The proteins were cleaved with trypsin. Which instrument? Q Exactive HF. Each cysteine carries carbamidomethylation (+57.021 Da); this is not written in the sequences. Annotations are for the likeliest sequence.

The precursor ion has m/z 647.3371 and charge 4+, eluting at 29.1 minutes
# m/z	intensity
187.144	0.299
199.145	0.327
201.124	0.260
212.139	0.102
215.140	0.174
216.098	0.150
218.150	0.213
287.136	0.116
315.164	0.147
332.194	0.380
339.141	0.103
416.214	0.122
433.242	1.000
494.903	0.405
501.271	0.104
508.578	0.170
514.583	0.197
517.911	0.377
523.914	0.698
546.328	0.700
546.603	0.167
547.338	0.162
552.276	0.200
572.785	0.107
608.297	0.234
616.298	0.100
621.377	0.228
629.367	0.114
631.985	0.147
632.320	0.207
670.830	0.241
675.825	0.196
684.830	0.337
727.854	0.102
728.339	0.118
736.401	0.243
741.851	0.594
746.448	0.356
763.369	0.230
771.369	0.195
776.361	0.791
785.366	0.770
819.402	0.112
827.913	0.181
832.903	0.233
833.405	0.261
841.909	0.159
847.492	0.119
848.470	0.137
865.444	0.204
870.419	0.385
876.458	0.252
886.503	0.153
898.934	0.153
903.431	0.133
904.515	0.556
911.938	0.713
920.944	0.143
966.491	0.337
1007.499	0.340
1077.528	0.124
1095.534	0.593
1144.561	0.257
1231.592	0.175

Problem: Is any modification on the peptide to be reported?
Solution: Nope.

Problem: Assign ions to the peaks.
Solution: 218.15 y2 +AK | 332.19 y3 +N | 433.24 y4 +T | 546.33 y5 +L | 746.45 y7 +VT | 847.49 y8 +T | 904.52 y9 +G | 763.37 b7 | 876.46 b8 +L | 1007.50 b9 +M | 1144.56 b10 +H | 572.79 b10^2+ | 1231.59 b11 +S | 616.30 b11^2+ | 684.83 b12^2+ +H | 741.85 b13^2+ +N | 494.90 b13^3+ | 785.37 b14^2+ +S | 523.91 b14^3+ | 841.91 b15^2+ +I | 870.42 b16^2+ +G | 920.94 b17^2+ +T | 201.12 y2-NH3 | 315.16 y3-NH3 | 416.21 y4-NH3 | 629.37 y6-H2O | 886.50 y9-H2O | 675.83 b12-H2O^2+ | 776.36 b14-H2O^2+ | 832.90 b15-H2O^2+ | 911.94 b17-H2O^2+ | 216.10 a3 | 848.47 a8 | 187.14 int. TL-CO | 215.14 int. TL | 287.14 int. TNA | 339.14 int. SHN | 833.41 b15-H2O^2+ 13C

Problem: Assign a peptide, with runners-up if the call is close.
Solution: GGEYRLSLMHSHNSIGTVTLTNAK
Assignment confidence: firm

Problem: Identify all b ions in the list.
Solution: b7, b8, b9, b10, b11, b12, b13, b14, b15, b16 and b17.

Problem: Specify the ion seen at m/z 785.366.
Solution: It is b14^2+ at m/z 785.366: the first 14 residues (GGEYRLSLMHSHNS), charge 2+.

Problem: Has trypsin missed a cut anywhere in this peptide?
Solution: The count is 1, after R5.